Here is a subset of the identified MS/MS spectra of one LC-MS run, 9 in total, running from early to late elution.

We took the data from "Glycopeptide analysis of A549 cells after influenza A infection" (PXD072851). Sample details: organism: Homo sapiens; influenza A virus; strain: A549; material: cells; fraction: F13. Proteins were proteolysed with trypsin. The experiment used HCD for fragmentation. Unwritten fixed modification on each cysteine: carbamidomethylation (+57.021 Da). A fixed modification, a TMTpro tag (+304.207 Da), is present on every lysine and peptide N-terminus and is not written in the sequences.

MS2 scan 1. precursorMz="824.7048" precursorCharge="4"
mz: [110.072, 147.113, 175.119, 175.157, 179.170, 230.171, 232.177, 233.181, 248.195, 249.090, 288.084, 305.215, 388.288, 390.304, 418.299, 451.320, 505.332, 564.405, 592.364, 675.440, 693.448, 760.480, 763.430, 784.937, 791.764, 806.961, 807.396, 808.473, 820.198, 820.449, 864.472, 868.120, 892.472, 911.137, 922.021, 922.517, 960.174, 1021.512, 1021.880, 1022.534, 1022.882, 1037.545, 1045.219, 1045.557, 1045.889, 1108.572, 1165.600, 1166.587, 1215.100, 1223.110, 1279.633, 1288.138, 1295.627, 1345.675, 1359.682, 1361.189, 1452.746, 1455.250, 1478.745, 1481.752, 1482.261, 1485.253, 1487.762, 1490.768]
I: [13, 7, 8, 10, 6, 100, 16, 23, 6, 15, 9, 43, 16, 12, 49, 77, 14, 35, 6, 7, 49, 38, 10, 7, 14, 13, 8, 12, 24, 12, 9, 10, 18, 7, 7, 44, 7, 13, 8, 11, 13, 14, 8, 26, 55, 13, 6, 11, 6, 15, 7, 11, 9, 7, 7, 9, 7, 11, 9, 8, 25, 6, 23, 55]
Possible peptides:
  LSSGNEENKKEEDNDEIK as its M+1 isotope 98%
Mods: only the fixed ones
Taxon: Homo sapiens
Neutral mass: 3294.790 Da (M+1 peak)
Residues whose order the peaks leave open: G4-N5, N8-K9
Explained peaks: 451.320 is y1, 564.405 is y2, 693.448 is y3, 808.473 is y4, 922.517 is y5, 1037.545 is y6, 1166.587 is y7, 1295.627 is y8, 864.472 is y9++, 418.299 is b1, 505.332 is b2, 592.364 is b3, 763.430 is b5, 892.472 is b6, 1021.512 is b7, 791.764 is b13+++, 868.120 is b15+++, 911.137 is b16+++, 675.440 is y3-H2O, 390.304 is a1, 820.198 is parent-NH3++++, 305.215 is cleaved tag, 820.449 is parent-NH3++++ M+1

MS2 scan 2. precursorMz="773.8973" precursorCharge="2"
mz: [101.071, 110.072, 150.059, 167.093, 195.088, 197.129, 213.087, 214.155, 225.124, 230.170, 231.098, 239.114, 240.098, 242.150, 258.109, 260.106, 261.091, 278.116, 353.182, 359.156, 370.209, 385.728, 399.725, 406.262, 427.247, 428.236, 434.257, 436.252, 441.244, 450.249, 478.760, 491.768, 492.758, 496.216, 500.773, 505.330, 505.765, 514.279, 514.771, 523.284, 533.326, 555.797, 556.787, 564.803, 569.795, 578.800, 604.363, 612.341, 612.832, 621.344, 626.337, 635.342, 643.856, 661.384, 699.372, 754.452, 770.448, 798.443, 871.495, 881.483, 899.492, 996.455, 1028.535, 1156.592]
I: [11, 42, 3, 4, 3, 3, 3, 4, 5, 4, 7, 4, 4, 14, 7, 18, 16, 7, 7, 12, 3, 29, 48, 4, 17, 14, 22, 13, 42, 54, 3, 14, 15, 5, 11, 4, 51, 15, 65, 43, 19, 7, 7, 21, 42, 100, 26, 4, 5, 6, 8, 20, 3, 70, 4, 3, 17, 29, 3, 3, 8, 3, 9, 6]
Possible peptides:
  EVAGHTEQLQM 99%
Mods: only the fixed ones
Precursor mass error: +1.2 ppm
Taxon: Homo sapiens
Neutral mass: 1545.780 Da
Specificity: one end was not made by the enzyme
Residues whose order the peaks leave open: none
Explained peaks: 150.059 is y1, 278.116 is y2, 434.257 is b1, 533.326 is b2, 604.363 is b3, 661.384 is b4, 798.443 is b5, 399.725 is b5++, 899.492 is b6, 450.249 is b6++, 1028.535 is b7, 514.771 is b7++, 1156.592 is b8, 578.800 is b8++, 635.342 is b9++, 699.372 is b10++, 260.106 is y2-H2O, 261.091 is y2-NH3, 996.455 is y9-H2O, 881.483 is b6-H2O, 441.244 is b6-H2O++, 505.765 is b7-H2O++, 569.795 is b8-H2O++, 626.337 is b9-H2O++, 406.262 is a1, 505.330 is a2, 770.448 is a5, 871.495 is a6, 167.093 is int GH-CO, 195.088 is int GH, 213.087 is int TE-H2O, 214.155 is int QL-CO, 231.098 is int TE, 239.114 is int HT, 240.098 is int EQ-H2O, 242.150 is int QL, 258.109 is int EQ, 359.156 is int TEQ, 370.209 is int QLQ, 496.216 is int HTEQ, 101.071 is immonium Q, 110.072 is immonium H

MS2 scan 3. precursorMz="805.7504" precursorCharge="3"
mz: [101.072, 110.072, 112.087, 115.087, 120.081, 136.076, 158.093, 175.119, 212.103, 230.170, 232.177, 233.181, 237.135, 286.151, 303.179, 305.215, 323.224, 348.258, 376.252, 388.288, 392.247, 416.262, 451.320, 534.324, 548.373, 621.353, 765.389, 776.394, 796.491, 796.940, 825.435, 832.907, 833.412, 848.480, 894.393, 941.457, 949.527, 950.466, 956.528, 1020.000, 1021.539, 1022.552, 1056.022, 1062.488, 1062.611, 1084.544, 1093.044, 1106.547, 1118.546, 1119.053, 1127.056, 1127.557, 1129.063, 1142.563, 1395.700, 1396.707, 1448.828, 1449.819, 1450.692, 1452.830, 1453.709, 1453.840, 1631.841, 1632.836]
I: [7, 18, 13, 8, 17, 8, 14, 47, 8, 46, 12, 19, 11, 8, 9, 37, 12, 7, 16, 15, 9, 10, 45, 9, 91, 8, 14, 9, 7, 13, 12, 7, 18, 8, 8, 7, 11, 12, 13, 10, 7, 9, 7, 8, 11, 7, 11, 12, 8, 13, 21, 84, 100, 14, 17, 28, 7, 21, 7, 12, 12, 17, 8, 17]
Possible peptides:
  ACTQPRPNYASNFSVIGAR as its M+2 isotope 95%
Mods: only the fixed ones
Taxon: Homo sapiens
Neutral mass: 2414.229 Da (M+2 peak)
Residues whose order the peaks leave open: C2-Q4, P7-Y9, A10-N12, F13-V15
Explained peaks: 175.119 is y1, 303.179 is y3, 416.262 is y4, 1021.539 is y10, 1395.700 is y13, 776.394 is y14++, 376.252 is b1, 765.389 is b4, 832.907 is b12++, 1056.022 is b16++, 1084.544 is b17++, 158.093 is y1-NH3, 286.151 is y3-NH3, 1631.841 is y15-NH3, 941.457 is b14-NH3++, 348.258 is a1, 101.072 is immonium Q, 112.087 is immonium R-NH3, 120.081 is immonium F, 136.076 is immonium Y, 305.215 is cleaved tag, 833.412 is b12++ M+1, 1396.707 is y13 M+1, 1632.836 is y15-NH3 M+1

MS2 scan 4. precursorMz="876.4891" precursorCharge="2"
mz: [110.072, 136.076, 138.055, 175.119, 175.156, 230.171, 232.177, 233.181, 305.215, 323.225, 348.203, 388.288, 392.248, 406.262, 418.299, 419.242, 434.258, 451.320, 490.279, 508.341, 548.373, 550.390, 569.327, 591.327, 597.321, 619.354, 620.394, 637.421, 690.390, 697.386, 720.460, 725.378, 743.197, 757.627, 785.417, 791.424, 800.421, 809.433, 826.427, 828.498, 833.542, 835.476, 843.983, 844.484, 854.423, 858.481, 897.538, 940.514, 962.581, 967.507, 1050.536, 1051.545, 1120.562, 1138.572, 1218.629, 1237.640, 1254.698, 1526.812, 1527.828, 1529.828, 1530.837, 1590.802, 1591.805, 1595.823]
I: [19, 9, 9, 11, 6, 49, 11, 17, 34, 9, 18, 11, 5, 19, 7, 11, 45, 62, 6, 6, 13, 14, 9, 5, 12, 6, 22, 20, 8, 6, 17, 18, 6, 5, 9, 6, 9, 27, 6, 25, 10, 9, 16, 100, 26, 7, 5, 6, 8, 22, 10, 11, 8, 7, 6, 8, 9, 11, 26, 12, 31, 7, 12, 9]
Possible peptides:
  EYQELM[Oxidation]SVK as its M+1 isotope 90%
Mods: oxidation on M6
Neutral mass: 1750.964 Da (M+1 peak)
Residues whose order the peaks leave open: none
Explained peaks: 451.320 is y1, 550.390 is y2, 637.421 is y3, 897.538 is y5, 434.258 is b1, 597.321 is b2, 725.378 is b3, 854.423 is b4, 967.507 is b5, 620.394 is y3-NH3, 720.460 is y4-CH4SO, 833.542 is y5-CH4SO, 962.581 is y6-CH4SO, 406.262 is a1, 569.327 is a2, 697.386 is a3, 826.427 is a4, 843.983 is parent-CH4SO++, 136.076 is immonium Y, 305.215 is cleaved tag, 844.484 is parent-CH4SO++ M+1

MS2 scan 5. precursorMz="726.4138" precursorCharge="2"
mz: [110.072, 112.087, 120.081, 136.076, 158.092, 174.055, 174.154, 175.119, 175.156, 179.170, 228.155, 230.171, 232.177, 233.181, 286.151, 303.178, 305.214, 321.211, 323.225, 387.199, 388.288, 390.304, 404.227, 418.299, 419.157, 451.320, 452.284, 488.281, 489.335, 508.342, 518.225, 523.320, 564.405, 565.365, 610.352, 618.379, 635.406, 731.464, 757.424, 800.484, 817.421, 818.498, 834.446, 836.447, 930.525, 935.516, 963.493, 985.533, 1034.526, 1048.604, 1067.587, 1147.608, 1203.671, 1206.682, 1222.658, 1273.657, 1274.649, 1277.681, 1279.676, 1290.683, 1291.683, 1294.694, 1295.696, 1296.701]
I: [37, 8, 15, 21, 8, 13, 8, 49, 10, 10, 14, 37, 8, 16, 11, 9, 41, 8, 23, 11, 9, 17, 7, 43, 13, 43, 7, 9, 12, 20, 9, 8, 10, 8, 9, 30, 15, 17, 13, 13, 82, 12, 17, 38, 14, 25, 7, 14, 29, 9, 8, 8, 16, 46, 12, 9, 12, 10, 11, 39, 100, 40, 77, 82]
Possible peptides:
  LAEW[Dioxidation]VLTQR 90%
Mods: dioxidation on W4
Precursor mass error: +1.8 ppm
Taxon: Homo sapiens
Neutral mass: 1450.813 Da
Residues whose order the peaks leave open: none
Explained peaks: 175.119 is y1, 303.178 is y2, 404.227 is y3, 834.446 is y6, 963.493 is y7, 1034.526 is y8, 418.299 is b1, 489.335 is b2, 618.379 is b3, 836.447 is b4, 935.516 is b5, 1048.604 is b6, 158.092 is y1-NH3, 286.151 is y2-NH3, 387.199 is y3-NH3, 817.421 is y6-NH3, 390.304 is a1, 419.157 is int AEW[Dioxidation], 518.225 is int AEW[Dioxidation]V, 112.087 is immonium R-NH3, 305.214 is cleaved tag

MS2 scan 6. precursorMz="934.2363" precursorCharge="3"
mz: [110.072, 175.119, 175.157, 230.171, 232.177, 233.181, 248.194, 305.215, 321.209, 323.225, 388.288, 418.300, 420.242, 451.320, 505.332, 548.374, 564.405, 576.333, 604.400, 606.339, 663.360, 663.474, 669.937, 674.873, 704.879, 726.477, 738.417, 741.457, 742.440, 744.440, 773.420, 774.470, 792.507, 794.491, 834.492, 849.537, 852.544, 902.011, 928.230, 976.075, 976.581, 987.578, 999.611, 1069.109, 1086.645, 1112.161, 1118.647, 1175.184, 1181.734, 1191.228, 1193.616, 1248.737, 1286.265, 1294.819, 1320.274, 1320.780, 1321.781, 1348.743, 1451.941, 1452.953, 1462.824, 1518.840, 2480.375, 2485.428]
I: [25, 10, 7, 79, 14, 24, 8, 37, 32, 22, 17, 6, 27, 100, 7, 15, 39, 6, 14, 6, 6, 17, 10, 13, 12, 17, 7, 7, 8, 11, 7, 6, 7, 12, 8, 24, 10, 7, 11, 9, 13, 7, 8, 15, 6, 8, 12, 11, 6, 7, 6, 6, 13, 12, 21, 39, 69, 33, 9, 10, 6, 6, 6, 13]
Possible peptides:
  DKFSFDLGKGEVIK as its M+1 isotope 99%
Mods: only the fixed ones
Taxon: Homo sapiens
Neutral mass: 2799.687 Da (M+1 peak)
Residues whose order the peaks leave open: F5-D6, G10-E11
Explained peaks: 451.320 is y1, 564.405 is y2, 663.474 is y3, 849.537 is y5, 669.937 is y7++, 1451.941 is y8, 726.477 is y8++, 420.242 is b1, 852.544 is b2, 999.611 is b3, 1086.645 is b4, 1348.743 is b6, 674.873 is b6++, 1518.840 is b8, 976.075 is b9++, 1069.109 is b11++, 1118.647 is b12++, 1175.184 is b13++, 928.230 is parent-NH3+++, 305.215 is cleaved tag, 976.581 is b9++ M+1, 1452.953 is y8 M+1

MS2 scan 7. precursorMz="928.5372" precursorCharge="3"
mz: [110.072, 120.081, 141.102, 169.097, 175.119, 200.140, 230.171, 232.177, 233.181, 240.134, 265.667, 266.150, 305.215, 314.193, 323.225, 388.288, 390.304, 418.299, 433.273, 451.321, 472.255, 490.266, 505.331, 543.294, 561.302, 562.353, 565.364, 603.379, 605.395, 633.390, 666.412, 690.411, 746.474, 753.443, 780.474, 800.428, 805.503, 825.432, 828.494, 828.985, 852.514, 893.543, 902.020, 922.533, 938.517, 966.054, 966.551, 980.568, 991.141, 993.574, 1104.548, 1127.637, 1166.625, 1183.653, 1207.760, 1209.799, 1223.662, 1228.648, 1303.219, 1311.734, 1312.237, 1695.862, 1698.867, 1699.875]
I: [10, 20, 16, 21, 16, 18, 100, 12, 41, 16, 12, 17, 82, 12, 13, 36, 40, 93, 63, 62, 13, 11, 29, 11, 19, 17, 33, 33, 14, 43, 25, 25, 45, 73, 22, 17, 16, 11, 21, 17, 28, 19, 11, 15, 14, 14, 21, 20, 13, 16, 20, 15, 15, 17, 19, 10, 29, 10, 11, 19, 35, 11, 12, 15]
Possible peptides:
  ISGALFTNDKFQVSTNK as its M+1 isotope 99%
Mods: only the fixed ones
Taxon: Homo sapiens
Neutral mass: 2782.590 Da (M+1 peak)
Residues whose order the peaks leave open: T7-D9
Explained peaks: 451.321 is y1, 565.364 is y2, 666.412 is y3, 753.443 is y4, 852.514 is y5, 980.568 is y6, 1127.637 is y7, 780.474 is y8++, 418.299 is b1, 505.331 is b2, 562.353 is b3, 633.390 is b4, 746.474 is b5, 893.543 is b6, 1223.662 is b9, 902.020 is b11++, 966.054 is b12++, 828.985 is y9-H2O++, 390.304 is a1, 605.395 is a4, 922.533 is parent-NH3+++, 120.081 is immonium F, 305.215 is cleaved tag, 966.551 is b12++ M+1

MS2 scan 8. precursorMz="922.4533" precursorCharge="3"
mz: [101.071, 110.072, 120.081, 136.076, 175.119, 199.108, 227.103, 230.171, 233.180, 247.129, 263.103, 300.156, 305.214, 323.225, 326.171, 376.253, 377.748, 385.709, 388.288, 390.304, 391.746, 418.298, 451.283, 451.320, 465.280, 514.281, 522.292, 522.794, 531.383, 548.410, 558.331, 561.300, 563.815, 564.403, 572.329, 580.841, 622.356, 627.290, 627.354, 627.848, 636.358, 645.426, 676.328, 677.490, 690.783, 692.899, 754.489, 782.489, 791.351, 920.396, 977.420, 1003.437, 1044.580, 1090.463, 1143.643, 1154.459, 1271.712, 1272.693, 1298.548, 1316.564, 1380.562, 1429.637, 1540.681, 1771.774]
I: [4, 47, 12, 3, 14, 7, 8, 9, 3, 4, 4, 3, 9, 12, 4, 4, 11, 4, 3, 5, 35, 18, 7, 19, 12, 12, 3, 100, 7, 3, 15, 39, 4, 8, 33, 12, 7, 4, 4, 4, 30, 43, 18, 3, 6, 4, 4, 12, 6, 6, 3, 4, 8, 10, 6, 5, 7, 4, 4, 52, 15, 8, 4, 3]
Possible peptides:
  ILNHFDVQLPESM[Oxidation]EDDGLSER as its M+1 isotope 99%
Mods: oxidation on M13
Taxon: Homo sapiens
Neutral mass: 2764.338 Da (M+1 peak)
Residues whose order the peaks leave open: P10-E11, S12-M13, G17-E20
Explained peaks: 175.119 is y1, 561.300 is y5, 676.328 is y6, 791.351 is y7, 920.396 is y8, 1154.459 is y10, 1380.562 is y12, 690.783 is y12++, 418.298 is b1, 531.383 is b2, 645.426 is b3, 782.489 is b4, 391.746 is b4++, 465.280 is b5++, 1044.580 is b6, 522.794 is b6++, 1143.643 is b7, 572.329 is b7++, 1271.712 is b8, 636.358 is b8++, 692.899 is b9++, 1003.437 is y9-CH4SO, 1090.463 is y10-CH4SO, 1316.564 is y12-CH4SO, 1429.637 is y13-CH4SO, 514.281 is b6-NH3++, 563.815 is b7-NH3++, 627.354 is b8-H2O++, 627.848 is b8-NH3++, 390.304 is a1, 754.489 is a4, 199.108 is int PE-CO, 227.103 is int PE, 263.103 is int FD, 101.071 is immonium Q, 110.072 is immonium H, 120.081 is immonium F, 305.214 is cleaved tag

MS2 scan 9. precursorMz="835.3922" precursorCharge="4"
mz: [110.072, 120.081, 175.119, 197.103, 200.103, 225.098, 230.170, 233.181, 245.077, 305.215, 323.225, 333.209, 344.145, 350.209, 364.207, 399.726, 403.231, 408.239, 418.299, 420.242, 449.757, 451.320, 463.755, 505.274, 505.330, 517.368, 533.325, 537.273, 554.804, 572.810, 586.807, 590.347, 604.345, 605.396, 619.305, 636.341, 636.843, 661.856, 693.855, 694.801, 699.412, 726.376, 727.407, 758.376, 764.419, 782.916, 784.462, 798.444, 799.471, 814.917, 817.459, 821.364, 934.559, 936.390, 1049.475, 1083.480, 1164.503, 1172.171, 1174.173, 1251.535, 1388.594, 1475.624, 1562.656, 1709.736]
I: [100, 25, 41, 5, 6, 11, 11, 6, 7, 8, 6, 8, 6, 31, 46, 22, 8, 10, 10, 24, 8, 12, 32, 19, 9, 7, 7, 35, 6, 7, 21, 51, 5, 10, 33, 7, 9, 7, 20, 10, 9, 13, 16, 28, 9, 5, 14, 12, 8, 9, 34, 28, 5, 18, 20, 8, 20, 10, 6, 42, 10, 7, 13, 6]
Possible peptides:
  DLGHAQM[Oxidation]VVDELFSSHSDLDSDSELDR as its M+1 isotope 99%
Mods: oxidation on M7
Taxon: Homo sapiens
Neutral mass: 3337.540 Da (M+1 peak)
Residues whose order the peaks leave open: S21-D22, S23-E24, L25-D26
Explained peaks: 175.119 is y1, 403.231 is y3, 619.305 is y5, 821.364 is y7, 936.390 is y8, 1049.475 is y9, 1164.503 is y10, 1251.535 is y11, 1388.594 is y12, 694.801 is y12++, 1475.624 is y13, 1562.656 is y14, 1709.736 is y15, 1083.480 is y19++, 420.242 is b1, 533.325 is b2, 590.347 is b3, 727.407 is b4, 364.207 is b4++, 798.444 is b5, 399.726 is b5++, 463.755 is b6++, 537.273 is b7++, 586.807 is b8++, 636.341 is b9++, 693.855 is b10++, 758.376 is b11++, 814.917 is b12++, 505.330 is a2, 699.412 is a4, 197.103 is int SH-CO, 200.103 is int AQ, 225.098 is int SH, 245.077 is int DE, 344.145 is int VDE, 110.072 is immonium H, 120.081 is immonium F, 305.215 is cleaved tag, 636.843 is b9++ M+1